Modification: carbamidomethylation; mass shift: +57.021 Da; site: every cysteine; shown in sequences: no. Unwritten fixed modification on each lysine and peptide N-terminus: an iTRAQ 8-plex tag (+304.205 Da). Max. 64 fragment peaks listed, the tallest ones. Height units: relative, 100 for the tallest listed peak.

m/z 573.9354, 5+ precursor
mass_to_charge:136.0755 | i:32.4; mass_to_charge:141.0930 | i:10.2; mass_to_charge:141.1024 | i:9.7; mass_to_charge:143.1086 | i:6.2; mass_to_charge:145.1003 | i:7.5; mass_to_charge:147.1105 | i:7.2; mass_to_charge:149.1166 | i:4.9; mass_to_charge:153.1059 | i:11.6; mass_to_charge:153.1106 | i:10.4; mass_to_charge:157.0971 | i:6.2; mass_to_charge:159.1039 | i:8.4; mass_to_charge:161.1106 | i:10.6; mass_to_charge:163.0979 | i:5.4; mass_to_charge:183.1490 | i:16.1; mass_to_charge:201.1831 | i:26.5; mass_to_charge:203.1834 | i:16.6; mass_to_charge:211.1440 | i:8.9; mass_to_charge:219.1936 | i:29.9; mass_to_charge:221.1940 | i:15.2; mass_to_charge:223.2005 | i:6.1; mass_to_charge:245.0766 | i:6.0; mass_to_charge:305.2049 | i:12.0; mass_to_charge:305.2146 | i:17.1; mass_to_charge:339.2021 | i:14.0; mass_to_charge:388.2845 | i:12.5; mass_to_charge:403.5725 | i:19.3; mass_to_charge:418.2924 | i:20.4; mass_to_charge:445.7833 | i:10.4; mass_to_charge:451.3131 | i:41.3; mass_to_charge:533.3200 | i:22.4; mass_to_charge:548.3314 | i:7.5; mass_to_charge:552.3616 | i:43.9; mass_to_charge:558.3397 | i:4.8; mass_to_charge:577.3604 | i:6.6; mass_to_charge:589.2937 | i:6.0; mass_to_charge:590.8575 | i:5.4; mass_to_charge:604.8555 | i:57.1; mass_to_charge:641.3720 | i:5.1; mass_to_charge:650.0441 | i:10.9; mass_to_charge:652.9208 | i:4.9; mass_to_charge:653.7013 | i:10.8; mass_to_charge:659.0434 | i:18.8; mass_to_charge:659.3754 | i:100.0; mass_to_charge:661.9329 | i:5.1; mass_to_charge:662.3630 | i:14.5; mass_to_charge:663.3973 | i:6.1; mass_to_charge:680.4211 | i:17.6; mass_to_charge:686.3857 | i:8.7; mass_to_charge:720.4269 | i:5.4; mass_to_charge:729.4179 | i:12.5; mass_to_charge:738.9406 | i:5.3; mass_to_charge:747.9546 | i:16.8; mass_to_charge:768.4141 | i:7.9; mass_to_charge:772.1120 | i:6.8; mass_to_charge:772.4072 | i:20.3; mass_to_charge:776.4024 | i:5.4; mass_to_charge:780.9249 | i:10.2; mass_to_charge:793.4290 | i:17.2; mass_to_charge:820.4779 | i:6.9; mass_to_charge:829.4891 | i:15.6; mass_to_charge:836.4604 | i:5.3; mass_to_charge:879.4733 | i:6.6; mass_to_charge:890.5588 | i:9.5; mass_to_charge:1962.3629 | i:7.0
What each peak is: 451.3131 -> y1 +K, 552.3616 -> y2 +T, 680.4211 -> y3 +Q, 890.5588 -> y5 +PL, 445.7833 -> y5^2, 661.9329 -> y6^2 +K, 747.9546 -> y8^2 +GD, 829.4891 -> y9^2 +Y, 418.2924 -> b1 +I, 533.3200 -> b2 +D, 662.3630 -> b3 +E, 776.4024 -> b4 +N, 604.8555 -> b5^2 +K, 686.3857 -> b6^2 +Y, 772.4072 -> b8^2 +GD, 659.3754 -> b9^3 +K, 729.4179 -> b11^3 +PL, 772.1120 -> b12^3 +Q, 663.3973 -> y3-NH3, 652.9208 -> y6-H2O^2, 738.9406 -> y8-H2O^2, 820.4779 -> y9-H2O^2, 183.1490 -> internal PL-CO, 211.1440 -> internal PL, 245.0766 -> internal DE, 339.2021 -> internal PLQ, 548.3314 -> internal DK, 768.4141 -> internal KYGD, 136.0755 -> Imm-Y, 305.2146 -> whole tag
Top candidate: IDENKYGDKPLQTK, 99%
PTMs: only the fixed ones
Elemental formula: C100[13C]28H213N31[15N]4O37
Explained intensity: 61%
Cleavages seen: 11 of 13
Precursor neutral mass: 2864.641 Da
Order not shown by the fragments: G7-D8, P10-L11

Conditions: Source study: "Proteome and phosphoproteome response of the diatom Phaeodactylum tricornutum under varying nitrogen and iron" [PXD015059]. Biological source: Phaeodactylum tricornutum. Experimental condition: material: cells; fraction: fraction 2. The peptides were measured on LTQ Orbitrap Velos.